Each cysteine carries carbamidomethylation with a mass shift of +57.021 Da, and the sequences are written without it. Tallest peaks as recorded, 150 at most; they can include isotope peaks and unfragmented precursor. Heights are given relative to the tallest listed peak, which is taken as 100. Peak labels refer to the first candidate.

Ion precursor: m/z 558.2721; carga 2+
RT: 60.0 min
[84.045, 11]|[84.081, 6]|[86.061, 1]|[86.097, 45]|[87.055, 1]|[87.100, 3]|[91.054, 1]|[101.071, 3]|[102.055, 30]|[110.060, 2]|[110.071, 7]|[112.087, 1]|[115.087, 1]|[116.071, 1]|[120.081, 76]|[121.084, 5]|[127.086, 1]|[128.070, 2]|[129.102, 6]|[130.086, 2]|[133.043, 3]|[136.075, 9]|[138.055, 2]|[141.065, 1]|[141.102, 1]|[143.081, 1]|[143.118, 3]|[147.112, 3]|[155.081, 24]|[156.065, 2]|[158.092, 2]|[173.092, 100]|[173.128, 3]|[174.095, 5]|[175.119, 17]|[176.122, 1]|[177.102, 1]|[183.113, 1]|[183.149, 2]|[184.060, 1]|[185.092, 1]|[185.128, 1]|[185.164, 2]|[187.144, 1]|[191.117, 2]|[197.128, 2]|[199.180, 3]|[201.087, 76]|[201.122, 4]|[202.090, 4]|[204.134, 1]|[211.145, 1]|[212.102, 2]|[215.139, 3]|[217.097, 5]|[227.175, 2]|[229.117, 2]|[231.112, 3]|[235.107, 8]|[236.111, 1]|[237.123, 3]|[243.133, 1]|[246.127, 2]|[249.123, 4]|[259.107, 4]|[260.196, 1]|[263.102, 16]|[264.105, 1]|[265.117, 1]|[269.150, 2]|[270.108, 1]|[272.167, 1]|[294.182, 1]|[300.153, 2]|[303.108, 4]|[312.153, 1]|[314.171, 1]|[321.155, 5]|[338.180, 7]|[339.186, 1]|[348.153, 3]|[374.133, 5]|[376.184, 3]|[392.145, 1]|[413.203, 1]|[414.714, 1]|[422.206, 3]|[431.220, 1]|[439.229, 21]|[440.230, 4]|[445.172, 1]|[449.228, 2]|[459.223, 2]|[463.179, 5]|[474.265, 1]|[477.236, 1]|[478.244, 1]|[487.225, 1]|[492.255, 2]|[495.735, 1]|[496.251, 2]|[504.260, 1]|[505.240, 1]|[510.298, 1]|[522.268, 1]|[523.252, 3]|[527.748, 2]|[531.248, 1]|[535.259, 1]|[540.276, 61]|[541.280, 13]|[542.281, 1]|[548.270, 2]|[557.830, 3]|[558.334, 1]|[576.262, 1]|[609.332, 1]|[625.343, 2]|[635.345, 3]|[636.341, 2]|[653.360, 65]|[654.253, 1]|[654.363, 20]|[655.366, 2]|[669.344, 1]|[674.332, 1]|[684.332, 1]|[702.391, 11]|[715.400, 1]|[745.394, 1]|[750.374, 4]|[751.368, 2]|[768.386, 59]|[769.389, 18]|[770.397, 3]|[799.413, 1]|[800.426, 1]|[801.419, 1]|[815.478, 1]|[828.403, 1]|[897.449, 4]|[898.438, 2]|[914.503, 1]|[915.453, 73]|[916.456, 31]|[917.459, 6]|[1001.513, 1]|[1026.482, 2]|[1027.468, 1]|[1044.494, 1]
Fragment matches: y1 +R at 175.119, y2 +Y at 338.180, y3 +T at 439.229, y4 +T at 540.276, y5 +L at 653.360, y6 +N[+0.9840] at 768.386, y7 +F at 915.453, y8 +E at 1044.494, b2 +AE at 201.087, b3 +F at 348.153, b4 +N[+0.9840] at 463.179, b5 +L at 576.262, y1-17 at 158.092, y2-17 at 321.155, y3-17 at 422.206, y4-18 at 522.268, y4-17 at 523.252, y5-18 at 635.345, y6-18 at 750.374, y6-17^2 at 376.184, y7-18 at 897.449, y7-18^2 at 449.228, y8-18 at 1026.482, y8-17 at 1027.468, b4-18 at 445.172, a2 at 173.092, a5 at 548.270, int(LT-28) at 187.144, int(LT-18) at 197.128, int(N[+0.9840]L-28) at 201.122, int(LT) at 215.139, int(N[+0.9840]L) at 229.117, int(FN[+0.9840]-28) at 235.107, int(TY-28) at 237.123, int(FN[+0.9840]) at 263.102, int(TY) at 265.117, int(EFN[+0.9840]-18) at 374.133, int(EFN[+0.9840]) at 392.145, int(FN[+0.9840]LT) at 477.236, imm(E-18) at 84.045, imm(L/I) at 86.097, imm(E) at 102.055, imm(R-17) at 112.087, imm(F) at 120.081, imm(Y) at 136.075, imm(L/I)+i at 87.100, imm(F)+i at 121.084, a2+i at 174.095, y1+i at 176.122, b2+i at 202.090, int(FN[+0.9840]-28)+i at 236.111, int(FN[+0.9840])+i at 264.105, y2+i at 339.186, y3+i at 440.230, y4+i at 541.280, y4+2i at 542.281, y5+i at 654.363, y5+2i at 655.366, y6+i at 769.389, y6+2i at 770.397, y7+i at 916.456, y7+2i at 917.459
Peptide: AEFN[+0.9840]LTTYR, 99%
Modified residues: deamidation on N4
Theoretical neutral mass: 1114.5295 Da
Matched intensity: 84%
Source protein: Collagen alpha-6(VI) chain (COL6A6, A6NMZ7)
Species: Homo sapiens

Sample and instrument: Sample: Homo sapiens. Sample details: material: lung tissue; clinical group: adjacent non-malignant lung tissue; method: nanoLC-MS/MS, Q Exactive Plus, data-dependent, label-free. Proteins were proteolysed with trypsin. Fragmentation was done with HCD.